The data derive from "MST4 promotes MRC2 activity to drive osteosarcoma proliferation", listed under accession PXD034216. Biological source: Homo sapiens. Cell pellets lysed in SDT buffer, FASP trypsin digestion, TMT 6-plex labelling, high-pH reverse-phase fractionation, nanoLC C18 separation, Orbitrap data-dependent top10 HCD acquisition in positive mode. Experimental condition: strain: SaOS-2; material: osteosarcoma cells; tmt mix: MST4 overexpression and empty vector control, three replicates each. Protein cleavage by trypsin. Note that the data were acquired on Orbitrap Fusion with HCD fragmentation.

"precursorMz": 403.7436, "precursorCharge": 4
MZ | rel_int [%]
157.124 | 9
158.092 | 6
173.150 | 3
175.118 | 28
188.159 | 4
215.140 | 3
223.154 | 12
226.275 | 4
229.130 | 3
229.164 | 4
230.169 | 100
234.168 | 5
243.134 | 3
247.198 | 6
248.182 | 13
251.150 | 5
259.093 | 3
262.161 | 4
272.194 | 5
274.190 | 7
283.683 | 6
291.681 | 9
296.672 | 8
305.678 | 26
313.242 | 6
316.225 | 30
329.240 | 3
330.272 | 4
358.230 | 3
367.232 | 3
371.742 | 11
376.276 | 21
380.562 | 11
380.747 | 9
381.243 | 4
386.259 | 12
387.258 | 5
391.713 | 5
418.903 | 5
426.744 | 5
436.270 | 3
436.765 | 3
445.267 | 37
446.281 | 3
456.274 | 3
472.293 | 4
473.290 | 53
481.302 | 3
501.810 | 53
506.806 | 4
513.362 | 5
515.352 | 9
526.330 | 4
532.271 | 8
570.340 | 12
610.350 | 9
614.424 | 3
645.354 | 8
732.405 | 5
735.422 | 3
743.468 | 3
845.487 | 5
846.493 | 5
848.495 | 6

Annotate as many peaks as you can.
whole tag (230.169) | b2 (473.290) | y6^2 (501.810) | y5^2 (445.267) | y3^2 (316.225) | b3^2 (305.678) | y1 (376.276) | internal HI-CO (223.154) | y7^2 (570.340) | y4-H2O^2 (371.742) | y7^3 (380.562) | y4^2 (380.747) | y2-NH3 (515.352) | b3 (610.350) | b3-H2O^2 (296.672) | b5^2 (426.744) | internal HI (251.150) | internal IE (243.134) | y3-NH3 (614.424) | internal IE-CO (215.140) | internal EE (259.093)

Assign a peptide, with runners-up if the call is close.
DK(tmt)HIEEVRK(tmt), high, 99%

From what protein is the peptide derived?
Stathmin (STMN1, P16949), residues 127 to 135.

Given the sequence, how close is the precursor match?
Theoretical m/z = 403.7450, thus error = -3.5 ppm.

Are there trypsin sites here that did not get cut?
The enzyme failed to cut after K2 and R8, giving a count of 2.

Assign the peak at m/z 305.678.
m/z 305.678 = b3^2; the first 3 residues (DKH), charge 2+.